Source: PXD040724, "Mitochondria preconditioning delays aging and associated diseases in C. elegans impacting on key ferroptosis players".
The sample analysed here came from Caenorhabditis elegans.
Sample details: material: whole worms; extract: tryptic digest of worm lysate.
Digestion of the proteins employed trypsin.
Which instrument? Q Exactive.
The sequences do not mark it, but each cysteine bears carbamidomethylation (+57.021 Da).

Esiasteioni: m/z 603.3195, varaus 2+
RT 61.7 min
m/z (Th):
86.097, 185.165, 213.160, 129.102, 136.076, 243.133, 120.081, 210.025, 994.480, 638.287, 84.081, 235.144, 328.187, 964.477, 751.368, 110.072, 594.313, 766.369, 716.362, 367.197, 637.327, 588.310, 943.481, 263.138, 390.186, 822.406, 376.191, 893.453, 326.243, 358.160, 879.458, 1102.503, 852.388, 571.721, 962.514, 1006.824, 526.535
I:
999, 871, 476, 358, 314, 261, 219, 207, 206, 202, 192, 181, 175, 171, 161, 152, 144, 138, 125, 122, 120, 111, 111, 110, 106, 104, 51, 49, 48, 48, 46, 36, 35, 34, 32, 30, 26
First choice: QLAAALGYNER
ID confidence: very strong
Mods: none; Chemical formula: C52H84N16O17; Explained intensity: 34%; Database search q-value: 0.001; Taxon: Caenorhabditis elegans; Order taken from the database: Q1-L2, G7-R11
Annotated peaks: 638.287 y5; 751.368 y6; 376.191 y6^2; 822.406 y7; 893.453 y8; 964.477 y9; 367.197 b4-17; 594.313 p-18^2; 86.097 immonium L/I; 136.076 immonium Y